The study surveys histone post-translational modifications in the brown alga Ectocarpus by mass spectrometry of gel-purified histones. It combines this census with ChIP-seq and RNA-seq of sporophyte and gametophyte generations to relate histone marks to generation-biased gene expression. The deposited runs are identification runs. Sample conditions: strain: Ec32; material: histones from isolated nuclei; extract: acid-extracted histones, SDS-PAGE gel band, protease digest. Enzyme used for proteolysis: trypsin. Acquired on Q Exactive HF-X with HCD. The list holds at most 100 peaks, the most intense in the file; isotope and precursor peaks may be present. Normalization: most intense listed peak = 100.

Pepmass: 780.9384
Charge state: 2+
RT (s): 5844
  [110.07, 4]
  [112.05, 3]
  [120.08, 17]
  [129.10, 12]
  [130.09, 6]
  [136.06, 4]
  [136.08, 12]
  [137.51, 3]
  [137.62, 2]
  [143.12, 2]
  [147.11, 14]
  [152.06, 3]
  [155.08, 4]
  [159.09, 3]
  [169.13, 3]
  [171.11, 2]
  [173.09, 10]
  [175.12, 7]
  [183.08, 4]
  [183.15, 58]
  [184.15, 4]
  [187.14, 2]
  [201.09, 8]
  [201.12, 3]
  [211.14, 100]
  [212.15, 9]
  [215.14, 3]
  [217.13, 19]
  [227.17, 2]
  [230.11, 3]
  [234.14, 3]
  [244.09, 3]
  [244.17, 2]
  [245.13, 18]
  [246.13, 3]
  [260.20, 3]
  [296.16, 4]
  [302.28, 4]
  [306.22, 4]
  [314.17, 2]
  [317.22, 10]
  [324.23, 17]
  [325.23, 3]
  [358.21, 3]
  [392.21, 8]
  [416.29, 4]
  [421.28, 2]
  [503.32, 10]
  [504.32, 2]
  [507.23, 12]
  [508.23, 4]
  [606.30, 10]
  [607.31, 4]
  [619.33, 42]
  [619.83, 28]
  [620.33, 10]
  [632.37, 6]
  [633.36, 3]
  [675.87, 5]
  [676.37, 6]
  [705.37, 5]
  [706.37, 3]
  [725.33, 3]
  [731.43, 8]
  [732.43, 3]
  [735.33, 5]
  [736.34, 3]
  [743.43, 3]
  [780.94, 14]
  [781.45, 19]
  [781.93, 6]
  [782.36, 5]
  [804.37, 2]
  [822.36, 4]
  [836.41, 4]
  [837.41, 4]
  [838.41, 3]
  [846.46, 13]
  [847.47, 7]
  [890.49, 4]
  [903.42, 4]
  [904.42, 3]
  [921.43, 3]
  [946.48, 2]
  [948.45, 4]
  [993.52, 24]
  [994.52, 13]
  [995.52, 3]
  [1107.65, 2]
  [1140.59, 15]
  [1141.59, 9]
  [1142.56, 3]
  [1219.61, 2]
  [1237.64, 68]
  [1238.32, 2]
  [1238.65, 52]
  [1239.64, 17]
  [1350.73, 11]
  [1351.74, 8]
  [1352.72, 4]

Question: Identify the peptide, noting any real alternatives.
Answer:
1. LPLPFFDVESVGLK (confidence 99%)

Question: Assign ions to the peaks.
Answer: 120.08 is imm F | 129.10 is y1-H2O | 130.09 is y1-NH3 | 143.12 is internal GL-CO | 147.11 is y1 | 171.11 is internal GL | 183.15 is a2 | 184.15 is a2 M+1 | 211.14 is b2 | 212.15 is b2 M+1 | 217.13 is internal PF-CO | 245.13 is internal PF | 246.13 is internal PF M+1 | 260.20 is y2 | 306.22 is b3-H2O | 317.22 is y3 | 324.23 is b3 | 325.23 is b3 M+1 | 358.21 is internal LPF | 416.29 is y4 | 421.28 is b4 | 503.32 is y5 | 504.32 is y5 M+1 | 619.33 is y11++ | 619.83 is y11++ M+1 | 620.33 is y11++ M+2 | 632.37 is y6 | 675.87 is y12++ | 731.43 is y7 | 732.43 is y7 M+1 | 780.94 is parent++ | 781.45 is parent++ M+1 | 846.46 is y8 | 847.47 is y8 M+1 | 993.52 is y9 | 994.52 is y9 M+1 | 995.52 is y9 M+2 | 1140.59 is y10 | 1141.59 is y10 M+1 | 1237.64 is y11 | 1238.65 is y11 M+1 | 1239.64 is y11 M+2 | 1350.73 is y12 | 1351.74 is y12 M+1

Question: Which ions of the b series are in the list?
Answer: b2, b3 and b4.

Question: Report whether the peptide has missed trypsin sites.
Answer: No missed sites.